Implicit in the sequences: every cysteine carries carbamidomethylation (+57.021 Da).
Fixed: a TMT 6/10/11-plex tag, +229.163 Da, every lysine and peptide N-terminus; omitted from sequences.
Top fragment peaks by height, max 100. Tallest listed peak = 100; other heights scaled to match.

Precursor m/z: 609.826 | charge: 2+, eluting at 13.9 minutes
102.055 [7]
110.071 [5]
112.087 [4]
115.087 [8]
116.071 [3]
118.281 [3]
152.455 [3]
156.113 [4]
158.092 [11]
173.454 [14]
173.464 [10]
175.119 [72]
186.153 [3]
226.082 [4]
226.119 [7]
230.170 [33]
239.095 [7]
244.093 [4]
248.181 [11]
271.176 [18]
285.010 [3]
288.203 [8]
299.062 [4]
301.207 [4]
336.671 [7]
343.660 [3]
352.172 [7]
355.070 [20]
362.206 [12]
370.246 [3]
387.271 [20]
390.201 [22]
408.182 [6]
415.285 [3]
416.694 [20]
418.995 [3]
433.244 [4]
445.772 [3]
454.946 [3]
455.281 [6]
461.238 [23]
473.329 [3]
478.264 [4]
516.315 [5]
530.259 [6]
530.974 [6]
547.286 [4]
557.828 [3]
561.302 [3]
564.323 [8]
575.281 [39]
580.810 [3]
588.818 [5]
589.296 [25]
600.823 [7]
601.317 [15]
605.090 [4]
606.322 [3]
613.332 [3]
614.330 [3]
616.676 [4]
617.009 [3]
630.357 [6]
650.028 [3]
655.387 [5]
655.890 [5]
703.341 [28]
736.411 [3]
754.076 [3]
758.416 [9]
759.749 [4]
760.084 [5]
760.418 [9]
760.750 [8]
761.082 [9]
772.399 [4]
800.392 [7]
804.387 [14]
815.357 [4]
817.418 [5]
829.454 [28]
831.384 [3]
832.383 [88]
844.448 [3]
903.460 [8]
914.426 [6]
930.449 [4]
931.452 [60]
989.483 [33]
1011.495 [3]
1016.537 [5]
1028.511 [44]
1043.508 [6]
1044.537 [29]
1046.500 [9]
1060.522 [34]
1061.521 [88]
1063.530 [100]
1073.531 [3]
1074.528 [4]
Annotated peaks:
| m/z | ion |
|---|---|
| 175.12 | y1 +R |
| 288.20 | y2 +L |
| 387.27 | y3 +V |
| 516.32 | y4 +E |
| 630.36 | y5 +N |
| 758.42 | y6 +Q |
| 829.45 | y7 +A |
| 390.20 | b1 +C |
| 461.24 | b2 +A |
| 589.30 | b3 +Q |
| 703.34 | b4 +N |
| 832.38 | b5 +E |
| 931.45 | b6 +V |
| 1044.54 | b7 +L |
| 158.09 | y1-NH3 |
| 271.18 | y2-NH3 |
| 370.25 | y3-NH3 |
| 613.33 | y5-NH3 |
| 815.36 | b5-NH3 |
| 914.43 | b6-NH3 |
| 362.21 | a1 |
| 433.24 | a2 |
| 561.30 | a3 |
| 804.39 | a5 |
| 903.46 | a6 |
| 1016.54 | a7 |
| 600.82 | precursor-H2O²⁺ |
| 601.32 | precursor-NH3²⁺ |
| 226.08 | int. NE-H2O |
| 244.09 | int. NE |
| 102.06 | E immonium |
| 112.09 | R-NH3 immonium |
| 230.17 | tag ion |
Peptide call: CAQNEVLR (prob. 0.99)
Mods: only the fixed ones
Theoretical neutral mass: 1217.6389 Da
Intensity explained: 47%
Cleavages seen: 7 of 7
Protein match: Coiled-coil domain-containing protein 136 (CCDC136, Q96JN2)
Location: 347-354
Protein's organism: Homo sapiens

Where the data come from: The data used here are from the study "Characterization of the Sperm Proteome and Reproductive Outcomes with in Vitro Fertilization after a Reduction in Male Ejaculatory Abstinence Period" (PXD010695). Taxonomy: Homo sapiens. Sample details: material: sperm from semen; clinical group: normal. Digestion was done with trypsin. How were the spectra acquired? On Orbitrap Fusion, using HCD.